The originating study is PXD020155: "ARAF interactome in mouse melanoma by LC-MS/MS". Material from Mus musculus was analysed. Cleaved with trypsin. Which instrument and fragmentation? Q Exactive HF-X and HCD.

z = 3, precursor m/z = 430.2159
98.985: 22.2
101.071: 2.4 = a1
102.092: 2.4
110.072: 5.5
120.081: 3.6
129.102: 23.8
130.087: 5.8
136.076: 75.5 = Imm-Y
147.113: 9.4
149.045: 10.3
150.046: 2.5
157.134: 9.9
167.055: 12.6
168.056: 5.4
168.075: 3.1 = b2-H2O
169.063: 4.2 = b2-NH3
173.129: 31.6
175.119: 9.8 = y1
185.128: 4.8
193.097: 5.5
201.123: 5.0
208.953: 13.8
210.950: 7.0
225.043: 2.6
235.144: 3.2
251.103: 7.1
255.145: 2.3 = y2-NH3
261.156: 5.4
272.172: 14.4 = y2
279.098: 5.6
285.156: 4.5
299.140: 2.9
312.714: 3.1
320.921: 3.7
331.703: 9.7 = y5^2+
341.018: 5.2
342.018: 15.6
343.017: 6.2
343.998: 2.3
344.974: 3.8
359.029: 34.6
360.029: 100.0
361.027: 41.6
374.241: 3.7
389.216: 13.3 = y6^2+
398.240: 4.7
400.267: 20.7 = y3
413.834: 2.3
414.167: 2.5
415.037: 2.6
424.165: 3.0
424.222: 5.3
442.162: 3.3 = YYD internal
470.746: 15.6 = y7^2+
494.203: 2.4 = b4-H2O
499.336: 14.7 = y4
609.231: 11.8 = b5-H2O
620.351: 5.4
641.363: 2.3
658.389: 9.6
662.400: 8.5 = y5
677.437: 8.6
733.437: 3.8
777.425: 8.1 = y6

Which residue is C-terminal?
Arginine, R.

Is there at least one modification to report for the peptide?
No, none.

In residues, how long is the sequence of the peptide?
10 residues.

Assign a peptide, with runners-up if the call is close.
QGYYDYVKPR, confident, 99%

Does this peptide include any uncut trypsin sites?
Zero.